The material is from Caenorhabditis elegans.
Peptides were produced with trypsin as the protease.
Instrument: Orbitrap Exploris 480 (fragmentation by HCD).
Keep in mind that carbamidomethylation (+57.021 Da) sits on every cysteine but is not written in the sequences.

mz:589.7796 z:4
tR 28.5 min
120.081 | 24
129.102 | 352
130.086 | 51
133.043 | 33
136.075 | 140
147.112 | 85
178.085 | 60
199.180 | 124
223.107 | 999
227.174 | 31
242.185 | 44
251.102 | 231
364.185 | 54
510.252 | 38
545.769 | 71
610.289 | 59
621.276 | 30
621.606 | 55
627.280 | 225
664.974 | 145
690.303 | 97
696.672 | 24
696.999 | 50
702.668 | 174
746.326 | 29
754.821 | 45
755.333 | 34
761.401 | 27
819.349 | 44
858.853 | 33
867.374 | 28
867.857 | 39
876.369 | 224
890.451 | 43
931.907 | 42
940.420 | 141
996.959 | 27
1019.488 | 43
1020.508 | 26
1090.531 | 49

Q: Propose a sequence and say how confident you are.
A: SYLLKNEECEAEEERLSEK - near certain, 99%

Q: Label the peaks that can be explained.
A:
223.107	a2
129.102	y1-H2O
251.102	b2
627.280	y15³⁺
876.369	y14²⁺
702.668	y17³⁺
664.974	y16³⁺
940.420	y15²⁺
136.075	immonium Y
199.180	LL-CO internal
690.303	y11²⁺
147.112	y1
545.769	y9²⁺
610.289	y10²⁺
364.185	b3
130.086	y1-NH3
1090.531	y9
754.821	y12²⁺
242.185	LK internal
819.349	y13²⁺
890.451	y7
1019.488	y8
931.907	b15-H2O²⁺
867.857	y14-NH3²⁺
510.252	y8²⁺
133.043	immonium C(cam)
227.174	LL internal
996.959	y16²⁺